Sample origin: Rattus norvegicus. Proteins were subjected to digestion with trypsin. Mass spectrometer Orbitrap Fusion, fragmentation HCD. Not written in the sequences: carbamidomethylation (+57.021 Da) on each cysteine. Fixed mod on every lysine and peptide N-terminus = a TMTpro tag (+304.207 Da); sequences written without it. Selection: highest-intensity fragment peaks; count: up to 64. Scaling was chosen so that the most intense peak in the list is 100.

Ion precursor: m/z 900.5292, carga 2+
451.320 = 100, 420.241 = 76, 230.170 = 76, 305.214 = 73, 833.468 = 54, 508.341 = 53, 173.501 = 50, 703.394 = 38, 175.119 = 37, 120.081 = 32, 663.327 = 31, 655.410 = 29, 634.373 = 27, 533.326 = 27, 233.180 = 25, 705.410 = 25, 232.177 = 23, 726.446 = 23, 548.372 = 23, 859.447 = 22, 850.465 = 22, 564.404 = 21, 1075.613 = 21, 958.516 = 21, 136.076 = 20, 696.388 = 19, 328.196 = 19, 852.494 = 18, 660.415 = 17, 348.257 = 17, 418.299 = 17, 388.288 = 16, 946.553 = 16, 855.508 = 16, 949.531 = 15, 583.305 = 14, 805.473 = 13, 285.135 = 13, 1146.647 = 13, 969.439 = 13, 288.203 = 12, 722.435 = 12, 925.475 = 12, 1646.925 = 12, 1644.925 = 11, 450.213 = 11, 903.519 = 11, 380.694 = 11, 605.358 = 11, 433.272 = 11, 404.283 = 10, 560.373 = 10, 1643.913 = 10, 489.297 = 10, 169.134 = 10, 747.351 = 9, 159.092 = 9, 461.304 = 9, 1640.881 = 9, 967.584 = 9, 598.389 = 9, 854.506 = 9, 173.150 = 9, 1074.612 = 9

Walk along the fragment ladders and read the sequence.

At charge 2+, a precursor m/z of 900.5292 gives a neutral mass of 1799.044 Da.

The y ions, taken from the C-terminus, build up from water plus a proton (19.018):
y1 451.320: +432.302 = K(+304.21)
y2 508.341: +57.021 = G
y3 655.410: +147.069 = F
y4 726.446: +71.036 = A
y5 854.506: +128.060 = Q
y6 967.584: +113.078 = L/I
MH+ - last y ion: 832.47 = a gap that this step does not resolve

For the b series, read from the N-terminus and start from a proton (1.007):
b1 420.241: +419.234 = D with the terminal +304.21
b2 533.326: +113.085 = L/I
b3 634.373: +101.047 = T
b4 705.410: +71.037 = A
b5 833.468: +128.058 = Q
b6 946.553: +113.085 = L/I
b7 1074.612: +128.059 = Q

We match the spectrum to DLTAQIQAFGK, calculated mass 1799.044 Da. Caveat: nothing in these steps tells L from I.

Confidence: very high
Peaks accounted for: 451.320 y1; 420.241 b1; 305.214 intact tag; 833.468 b5; 508.341 y2; 120.081 Imm-F; 655.410 y3; 634.373 b3; 533.326 b2; 705.410 b4; 726.446 y4; 946.553 b6; 805.473 a5; 967.584 y6; 854.506 y5; 1074.612 b7